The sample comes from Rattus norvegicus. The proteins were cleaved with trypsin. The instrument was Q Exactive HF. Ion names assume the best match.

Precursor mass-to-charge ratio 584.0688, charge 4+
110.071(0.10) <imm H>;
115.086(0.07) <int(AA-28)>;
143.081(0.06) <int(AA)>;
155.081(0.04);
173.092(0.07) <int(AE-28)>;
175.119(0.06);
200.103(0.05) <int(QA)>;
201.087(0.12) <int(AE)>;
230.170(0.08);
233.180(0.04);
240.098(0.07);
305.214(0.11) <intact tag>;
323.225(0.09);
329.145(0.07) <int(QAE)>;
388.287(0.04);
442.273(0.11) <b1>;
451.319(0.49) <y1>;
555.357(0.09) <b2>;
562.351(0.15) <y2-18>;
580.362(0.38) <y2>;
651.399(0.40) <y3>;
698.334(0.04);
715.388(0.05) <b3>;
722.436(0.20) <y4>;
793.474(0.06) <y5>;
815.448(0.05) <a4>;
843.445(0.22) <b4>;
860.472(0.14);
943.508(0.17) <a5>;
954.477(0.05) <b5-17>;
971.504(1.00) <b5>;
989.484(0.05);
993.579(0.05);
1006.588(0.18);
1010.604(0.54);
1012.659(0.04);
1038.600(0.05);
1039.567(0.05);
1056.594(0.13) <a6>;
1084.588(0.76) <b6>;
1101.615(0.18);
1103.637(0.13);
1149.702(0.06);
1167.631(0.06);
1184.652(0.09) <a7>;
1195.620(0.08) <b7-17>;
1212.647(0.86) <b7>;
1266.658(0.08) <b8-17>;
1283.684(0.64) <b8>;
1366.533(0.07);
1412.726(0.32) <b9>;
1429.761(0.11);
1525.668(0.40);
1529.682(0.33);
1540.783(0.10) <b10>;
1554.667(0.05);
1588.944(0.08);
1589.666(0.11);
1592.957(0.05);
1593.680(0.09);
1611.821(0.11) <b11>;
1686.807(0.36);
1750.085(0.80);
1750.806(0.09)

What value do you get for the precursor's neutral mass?
Using (m/z − 1.00728) × 4, the mass is 2332.246 Da.

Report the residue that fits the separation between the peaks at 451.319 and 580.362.
The two peaks differ by 129.043; this matches glutamate (E), residue mass 129.043.

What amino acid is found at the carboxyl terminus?
K (lysine).

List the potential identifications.
[TMTpro]-HLC[Carbamidomethyl]QQLQAEQAAAEK[TMTpro] - 0.99

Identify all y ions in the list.
y1, y2, y3, y4 and y5.

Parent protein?
Nuclear mitotic apparatus protein 1 (Numa1, F1LW91), residues 1359 to 1373.

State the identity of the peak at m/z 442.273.
The peak at m/z 442.273 comes from b1, that is, the first residue (H), charge 1+.